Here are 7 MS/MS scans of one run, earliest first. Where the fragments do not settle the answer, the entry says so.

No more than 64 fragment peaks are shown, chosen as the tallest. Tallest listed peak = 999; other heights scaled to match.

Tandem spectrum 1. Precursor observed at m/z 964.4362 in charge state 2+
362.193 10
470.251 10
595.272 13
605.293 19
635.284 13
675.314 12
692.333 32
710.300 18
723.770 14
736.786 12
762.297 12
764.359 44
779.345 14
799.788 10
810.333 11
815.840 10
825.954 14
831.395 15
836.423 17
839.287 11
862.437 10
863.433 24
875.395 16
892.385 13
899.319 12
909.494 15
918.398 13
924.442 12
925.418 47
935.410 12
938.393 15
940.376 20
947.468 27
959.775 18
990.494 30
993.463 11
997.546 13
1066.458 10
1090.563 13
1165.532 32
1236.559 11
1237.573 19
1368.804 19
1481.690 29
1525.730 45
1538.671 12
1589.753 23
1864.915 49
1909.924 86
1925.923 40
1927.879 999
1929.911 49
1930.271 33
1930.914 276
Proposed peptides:
1) [-17.0265]-QHLSNM[+15.9949]EVQVASQSSQR, probability 90%
Chemical formula: C77H126N26O30S; Theoretical neutral mass: 1926.8854 Da; Backbone bonds with an ion: 7 of 16; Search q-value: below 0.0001; Protein: Nucleoprotein TPR (TPR, P12270); Organism: Homo sapiens
Fragment matches: prec+ = 1927.88 | y6+ = 692.33 | b10+ = 1165.53 | y9+ = 990.49 | y5+ = 605.29 | b6+ = 710.30 | b8+ = 938.39 | y15-H2O++ = 831.40 | y6-NH3+ = 675.31 | b14+ = 1538.67 | b11+ = 1236.56 | y8+ = 862.44 | b9+ = 1066.46

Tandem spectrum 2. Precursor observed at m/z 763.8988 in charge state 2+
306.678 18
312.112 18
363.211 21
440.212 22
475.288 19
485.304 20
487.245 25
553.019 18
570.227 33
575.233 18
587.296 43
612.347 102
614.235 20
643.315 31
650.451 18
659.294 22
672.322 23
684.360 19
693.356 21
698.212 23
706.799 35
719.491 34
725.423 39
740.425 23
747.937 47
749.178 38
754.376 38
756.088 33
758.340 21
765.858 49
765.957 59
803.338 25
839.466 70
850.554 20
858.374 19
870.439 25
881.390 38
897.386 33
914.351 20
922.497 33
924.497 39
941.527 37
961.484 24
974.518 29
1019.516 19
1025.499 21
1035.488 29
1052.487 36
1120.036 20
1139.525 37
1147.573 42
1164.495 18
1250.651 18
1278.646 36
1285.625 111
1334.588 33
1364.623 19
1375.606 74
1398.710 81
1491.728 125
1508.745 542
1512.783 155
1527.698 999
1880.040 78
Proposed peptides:
1) QLDTETNLHLNTK, probability 90%
Chemical formula: C64H107N19O24; Theoretical neutral mass: 1525.7736 Da; Backbone bonds with an ion: 6 of 12; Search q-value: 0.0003; Protein: Nucleoprotein TPR (TPR, P12270); Organism: Homo sapiens
Fragment matches: y11+ = 1285.63 | y5+ = 612.35 | y12+ = 1398.71 | y7+ = 839.47 | b10-H2O+ = 1147.57 | y6+ = 725.42 | b9+ = 1052.49 | y8-H2O+ = 922.50 | y11++ = 643.32 | b4-H2O+ = 440.21 | y6++ = 363.21 | y4+ = 475.29

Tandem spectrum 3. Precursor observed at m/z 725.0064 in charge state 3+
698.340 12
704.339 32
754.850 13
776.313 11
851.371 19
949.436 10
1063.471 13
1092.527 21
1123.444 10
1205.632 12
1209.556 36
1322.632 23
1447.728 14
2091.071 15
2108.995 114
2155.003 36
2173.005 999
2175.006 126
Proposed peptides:
1) M[+15.9949]REEYDKIQIADLM[+15.9949]EEK, probability 90%
Chemical formula: C91H149N23O34S2; Theoretical neutral mass: 2172.0079 Da; Backbone bonds with an ion: 6 of 16; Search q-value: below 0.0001; Protein: Gamma-interferon-inducible protein 16 (IFI16, Q16666); Organism: Homo sapiens
Fragment matches: prec+ = 2173.01 | b9+ = 1209.56 | b10+ = 1322.63 | y9+ = 1092.53 | y7+ = 851.37 | b8-H2O+ = 1063.47 | b12++ = 754.85 | y10+ = 1205.63 | b15++ = 949.44

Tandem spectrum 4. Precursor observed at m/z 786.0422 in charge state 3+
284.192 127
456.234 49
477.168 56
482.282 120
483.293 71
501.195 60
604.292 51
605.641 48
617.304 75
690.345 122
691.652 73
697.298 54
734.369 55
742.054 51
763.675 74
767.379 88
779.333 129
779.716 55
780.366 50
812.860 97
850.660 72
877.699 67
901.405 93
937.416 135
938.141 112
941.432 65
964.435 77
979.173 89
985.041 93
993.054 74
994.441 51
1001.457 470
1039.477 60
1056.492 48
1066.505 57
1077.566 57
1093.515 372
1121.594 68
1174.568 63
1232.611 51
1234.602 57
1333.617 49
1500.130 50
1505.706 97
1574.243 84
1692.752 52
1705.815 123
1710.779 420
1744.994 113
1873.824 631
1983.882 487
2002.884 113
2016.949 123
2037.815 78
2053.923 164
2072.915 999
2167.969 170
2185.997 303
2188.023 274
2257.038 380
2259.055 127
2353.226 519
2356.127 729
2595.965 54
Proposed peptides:
1) VALAQYSDEFHSEFHLSTFK, probability 90%
Chemical formula: C109H154N26O33; Theoretical neutral mass: 2355.1172 Da; Backbone bonds with an ion: 9 of 19; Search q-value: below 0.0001; Protein: Collagen alpha-5(VI) chain (COL6A5, A8TX70); Organism: Homo sapiens
Fragment matches: y17+ = 2072.92 | y15+ = 1873.82 | y16-H2O+ = 1983.88 | y16++ = 1001.46 | y14+ = 1710.78 | y19+ = 2257.04 | y18++ = 1093.52 | y18+ = 2186.00 | y18-H2O+ = 2167.97 | y15++ = 937.42 | b3+ = 284.19 | y11++ = 690.35 | b14++ = 812.86 | b5+ = 483.29 | y14-H2O+ = 1692.75 | y10+ = 1232.61 | prec-NH3+++ = 780.37

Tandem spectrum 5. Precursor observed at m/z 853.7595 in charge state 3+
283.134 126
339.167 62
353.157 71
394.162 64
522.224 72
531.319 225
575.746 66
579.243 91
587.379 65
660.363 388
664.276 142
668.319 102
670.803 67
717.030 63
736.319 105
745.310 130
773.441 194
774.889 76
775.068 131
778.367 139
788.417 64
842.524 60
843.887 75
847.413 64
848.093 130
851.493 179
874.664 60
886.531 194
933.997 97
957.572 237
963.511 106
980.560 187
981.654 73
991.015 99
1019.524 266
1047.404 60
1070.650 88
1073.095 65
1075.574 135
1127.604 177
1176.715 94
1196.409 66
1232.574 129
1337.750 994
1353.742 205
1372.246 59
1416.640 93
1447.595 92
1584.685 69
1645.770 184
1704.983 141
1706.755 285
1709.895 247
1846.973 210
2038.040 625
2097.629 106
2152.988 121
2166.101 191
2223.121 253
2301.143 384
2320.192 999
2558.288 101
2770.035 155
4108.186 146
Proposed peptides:
1) [-17.0265]-QGAPGQGGGGGLSHEDTLALLEGLVSR, probability 90%
Chemical formula: C108H175N33O39; Theoretical neutral mass: 2558.2725 Da; Backbone bonds with an ion: 12 of 26; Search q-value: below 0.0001; Protein: SUN domain-containing protein 2 (SUN2, Q9UH99); Organism: Homo sapiens
Fragment matches: y24+ = 2320.19 | y21+ = 2038.04 | y6+ = 660.36 | y21++ = 1019.52 | y23+ = 2223.12 | y9+ = 957.57 | y5+ = 531.32 | y7+ = 773.44 | y8+ = 886.53 | y22+ = 2166.10 | prec-NH3+++ = 848.09 | b17++ = 745.31 | b17-H2O++ = 736.32 | y20++ = 991.02 | y18++ = 934.00 | b7+ = 579.24 | y10+ = 1070.65 | b6+ = 522.22 | b18-H2O+ = 1584.69 | b5+ = 394.16

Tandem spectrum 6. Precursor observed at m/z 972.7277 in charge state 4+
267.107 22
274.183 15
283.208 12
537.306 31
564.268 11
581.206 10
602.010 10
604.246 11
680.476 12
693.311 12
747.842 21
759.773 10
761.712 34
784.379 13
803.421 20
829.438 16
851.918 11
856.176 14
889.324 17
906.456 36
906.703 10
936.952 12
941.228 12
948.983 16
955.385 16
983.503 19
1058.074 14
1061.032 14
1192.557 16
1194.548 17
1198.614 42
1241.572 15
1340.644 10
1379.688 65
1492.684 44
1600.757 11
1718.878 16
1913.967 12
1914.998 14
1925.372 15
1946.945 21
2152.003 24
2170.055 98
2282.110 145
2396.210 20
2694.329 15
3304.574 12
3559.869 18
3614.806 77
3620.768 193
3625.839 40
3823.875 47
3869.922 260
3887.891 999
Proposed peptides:
1) EHPSLQSAEDVDALLLGM[+15.9949]ASQIAEREDHVLVEDVR, probability 60%
2) anything else, probability 40%
Fragment matches: prec+ = 3887.89 | y19+ = 2170.06 | b14+ = 1492.68 | y21++ = 1198.61 | y20+++ = 761.71 | y19-H2O+ = 2152.00 | b2+ = 267.11 | y21+ = 2396.21 | y17++ = 983.50 | b16+ = 1718.88 | y2+ = 274.18 | b5+ = 564.27

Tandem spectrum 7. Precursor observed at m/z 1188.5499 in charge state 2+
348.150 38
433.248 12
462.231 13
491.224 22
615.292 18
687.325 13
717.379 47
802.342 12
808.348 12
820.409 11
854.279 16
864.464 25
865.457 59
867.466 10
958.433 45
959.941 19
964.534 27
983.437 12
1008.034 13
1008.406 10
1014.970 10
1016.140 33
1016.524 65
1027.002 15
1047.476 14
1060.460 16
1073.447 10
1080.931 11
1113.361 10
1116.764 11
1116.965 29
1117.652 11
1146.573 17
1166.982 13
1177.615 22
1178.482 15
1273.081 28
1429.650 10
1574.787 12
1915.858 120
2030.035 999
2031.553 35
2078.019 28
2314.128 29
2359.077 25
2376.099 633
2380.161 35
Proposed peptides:
1) EAFLPEDSYM[+15.9949]DVVFLIDNSR, probability 90%
Chemical formula: C106H158N24O36S; Theoretical neutral mass: 2375.0991 Da; Backbone bonds with an ion: 8 of 19; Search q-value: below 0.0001; Protein: Collagen alpha-5(VI) chain (COL6A5, A8TX70); Organism: Homo sapiens
Fragment matches: prec+ = 2376.10 | y16+ = 1915.86 | y6+ = 717.38 | y16++ = 958.43 | b3+ = 348.15 | y7+ = 864.46 | y4+ = 491.22 | y10+ = 1177.62 | b6+ = 687.33 | b7+ = 802.34 | y17++ = 1014.97

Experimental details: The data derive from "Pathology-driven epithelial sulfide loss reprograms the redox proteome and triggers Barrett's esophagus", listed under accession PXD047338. Species sampled: Homo sapiens. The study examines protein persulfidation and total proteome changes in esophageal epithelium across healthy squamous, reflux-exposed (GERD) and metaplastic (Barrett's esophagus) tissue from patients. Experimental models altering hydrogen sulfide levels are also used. Conditions of this sample: material: esophageal biopsy. The digesting enzyme was trypsin. The measurements were made on timsTOF Pro 2.